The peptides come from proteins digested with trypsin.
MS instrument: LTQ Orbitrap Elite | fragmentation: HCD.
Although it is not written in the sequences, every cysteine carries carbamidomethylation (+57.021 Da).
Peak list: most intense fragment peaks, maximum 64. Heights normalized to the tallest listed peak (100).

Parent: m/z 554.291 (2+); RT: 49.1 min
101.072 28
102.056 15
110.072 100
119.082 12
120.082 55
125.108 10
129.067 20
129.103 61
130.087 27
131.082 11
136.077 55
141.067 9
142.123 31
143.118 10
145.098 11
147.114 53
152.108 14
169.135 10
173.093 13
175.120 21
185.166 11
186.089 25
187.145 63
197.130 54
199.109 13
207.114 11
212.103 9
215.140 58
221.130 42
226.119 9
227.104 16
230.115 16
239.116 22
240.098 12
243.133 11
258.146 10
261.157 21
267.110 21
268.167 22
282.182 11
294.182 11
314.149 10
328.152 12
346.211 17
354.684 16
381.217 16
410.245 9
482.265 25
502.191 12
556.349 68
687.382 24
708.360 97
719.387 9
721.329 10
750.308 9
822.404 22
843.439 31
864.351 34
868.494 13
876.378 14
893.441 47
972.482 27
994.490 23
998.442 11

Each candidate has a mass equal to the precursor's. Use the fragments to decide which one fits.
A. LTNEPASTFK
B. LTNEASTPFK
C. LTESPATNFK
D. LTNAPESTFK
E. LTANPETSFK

Option: E; peptide: LTANPETSFK.

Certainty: secure
Annotation: y6 708.360, a2 187.145, y1-18 129.103, b2 215.140, imm. F 120.082, b2-18 197.130, y1 147.114, y8 893.441, y1-17 130.087, y4 482.265, y9 994.490, b3-18 268.167, y7 822.404, y6^2+ 354.684, y3 381.217, imm. E 102.056, PET internal 328.152, y2 294.182